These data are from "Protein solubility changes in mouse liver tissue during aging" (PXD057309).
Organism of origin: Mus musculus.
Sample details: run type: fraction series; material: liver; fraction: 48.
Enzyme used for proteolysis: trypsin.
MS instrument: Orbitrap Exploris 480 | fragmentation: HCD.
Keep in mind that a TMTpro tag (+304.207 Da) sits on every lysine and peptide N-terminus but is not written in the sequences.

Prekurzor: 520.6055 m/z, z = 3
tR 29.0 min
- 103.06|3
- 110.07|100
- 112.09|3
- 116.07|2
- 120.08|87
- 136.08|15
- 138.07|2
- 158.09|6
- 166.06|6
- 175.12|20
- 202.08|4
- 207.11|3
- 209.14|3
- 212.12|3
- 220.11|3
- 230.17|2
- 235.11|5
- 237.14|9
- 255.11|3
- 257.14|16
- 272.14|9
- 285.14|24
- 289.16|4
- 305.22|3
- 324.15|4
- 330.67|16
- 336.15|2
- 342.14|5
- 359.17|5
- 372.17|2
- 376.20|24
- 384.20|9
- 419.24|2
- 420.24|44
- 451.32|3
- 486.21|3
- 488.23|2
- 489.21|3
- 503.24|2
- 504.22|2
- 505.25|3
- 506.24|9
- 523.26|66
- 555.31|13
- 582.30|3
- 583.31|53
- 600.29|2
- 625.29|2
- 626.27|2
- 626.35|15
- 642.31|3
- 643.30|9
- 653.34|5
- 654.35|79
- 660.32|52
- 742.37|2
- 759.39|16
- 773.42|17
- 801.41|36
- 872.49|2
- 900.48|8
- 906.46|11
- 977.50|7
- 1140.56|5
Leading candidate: DYAFVHFSNR (99%)
Calculated monoisotopic mass: 1558.7853 Da
Share of listed intensity explained: 93%
Bond coverage: 9 of 9
Protein's organism: Mus musculus
Residues the ladder does not order: none
Fragment matches:
110.07,H immonium
112.09,R-NH3 immonium
120.08,F immonium
136.08,Y immonium
158.09,y1-NH3
175.12,y1
202.08,int(SN)
207.11,int(YA-CO)
209.14,int(VH-CO)
235.11,int(YA)
237.14,int(VH)
257.14,int(HF-CO)
272.14,y2-NH3
285.14,int(HF)
289.16,y2
305.22,cleaved tag
330.67,y5^2+
359.17,y3-NH3
372.17,int(HFS)
376.20,y3
384.20,int(FVH)
420.24,b1
486.21,int(HFSN)
505.25,y4-H2O
506.24,y4-NH3
523.26,y4
555.31,a2
583.31,b2
626.35,a3
642.31,y5-H2O
643.30,y5-NH3
654.35,b3
660.32,y5
742.37,y6-NH3
759.39,y6
773.42,a4
801.41,b4
872.49,a5
900.48,b5
906.46,y7
977.50,y8
1140.56,y9